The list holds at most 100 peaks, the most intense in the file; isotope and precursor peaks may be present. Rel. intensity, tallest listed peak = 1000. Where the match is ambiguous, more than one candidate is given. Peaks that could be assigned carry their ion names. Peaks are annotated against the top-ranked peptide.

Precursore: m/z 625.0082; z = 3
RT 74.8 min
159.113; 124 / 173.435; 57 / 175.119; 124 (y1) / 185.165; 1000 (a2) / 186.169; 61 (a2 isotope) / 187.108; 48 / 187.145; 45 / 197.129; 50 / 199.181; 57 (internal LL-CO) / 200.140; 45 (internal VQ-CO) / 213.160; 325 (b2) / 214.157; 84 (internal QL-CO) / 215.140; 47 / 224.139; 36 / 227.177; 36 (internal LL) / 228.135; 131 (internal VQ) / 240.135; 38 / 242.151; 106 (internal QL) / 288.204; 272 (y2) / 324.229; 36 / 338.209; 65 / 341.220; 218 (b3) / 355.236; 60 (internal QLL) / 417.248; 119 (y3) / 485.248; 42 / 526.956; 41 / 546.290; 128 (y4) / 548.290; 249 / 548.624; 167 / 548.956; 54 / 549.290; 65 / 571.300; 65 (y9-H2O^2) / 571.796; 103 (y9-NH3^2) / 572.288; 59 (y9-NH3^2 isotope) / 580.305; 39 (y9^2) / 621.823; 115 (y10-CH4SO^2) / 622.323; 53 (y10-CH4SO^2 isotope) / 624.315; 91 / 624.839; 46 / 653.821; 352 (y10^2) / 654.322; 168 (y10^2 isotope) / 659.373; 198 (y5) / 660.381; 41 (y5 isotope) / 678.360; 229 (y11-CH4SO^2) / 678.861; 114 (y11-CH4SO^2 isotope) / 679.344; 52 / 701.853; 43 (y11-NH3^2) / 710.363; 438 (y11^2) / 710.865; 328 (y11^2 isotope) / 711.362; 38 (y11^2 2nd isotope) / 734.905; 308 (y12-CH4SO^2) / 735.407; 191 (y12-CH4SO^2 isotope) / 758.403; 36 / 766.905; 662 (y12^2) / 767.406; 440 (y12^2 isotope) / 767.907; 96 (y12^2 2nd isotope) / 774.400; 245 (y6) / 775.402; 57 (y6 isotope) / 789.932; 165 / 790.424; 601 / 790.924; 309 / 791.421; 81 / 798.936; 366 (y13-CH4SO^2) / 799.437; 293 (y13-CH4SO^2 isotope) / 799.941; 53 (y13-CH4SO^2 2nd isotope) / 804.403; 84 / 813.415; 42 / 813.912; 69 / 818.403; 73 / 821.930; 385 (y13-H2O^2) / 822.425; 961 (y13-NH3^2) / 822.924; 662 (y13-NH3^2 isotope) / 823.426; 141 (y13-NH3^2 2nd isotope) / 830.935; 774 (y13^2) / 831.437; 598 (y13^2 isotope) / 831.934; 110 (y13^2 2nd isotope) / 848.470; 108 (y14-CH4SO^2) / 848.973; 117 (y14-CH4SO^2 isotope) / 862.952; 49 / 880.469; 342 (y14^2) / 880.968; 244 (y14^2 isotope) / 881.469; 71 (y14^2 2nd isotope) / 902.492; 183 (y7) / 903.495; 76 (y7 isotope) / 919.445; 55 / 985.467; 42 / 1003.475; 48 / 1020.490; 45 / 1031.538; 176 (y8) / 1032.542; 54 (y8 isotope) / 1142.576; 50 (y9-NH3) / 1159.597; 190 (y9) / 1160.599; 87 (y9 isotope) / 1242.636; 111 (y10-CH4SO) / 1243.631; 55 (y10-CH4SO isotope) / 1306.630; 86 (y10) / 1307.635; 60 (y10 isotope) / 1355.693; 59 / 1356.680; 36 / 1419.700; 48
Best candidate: IVQLLM(ox)QEKDLEEIR (confidence 0.99)
Calculated monoisotopic mass: 1872.0026 Da
Mass error: +0.1 ppm
Share of listed intensity explained: 81%
Bonds covered: 14 of 14
Precursor neutral mass: 1872.003 Da
Residues whose order the peaks leave open: none

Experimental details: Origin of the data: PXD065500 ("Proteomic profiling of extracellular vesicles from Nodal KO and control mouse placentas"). The sample material stems from Mus musculus. The sample: material: placental extracellular vesicles; time: embryonic day 10.5; extract: size exclusion chromatography EVs, gel band. Enzymatic digestion was performed using trypsin. Note that the instrument was Orbitrap Fusion.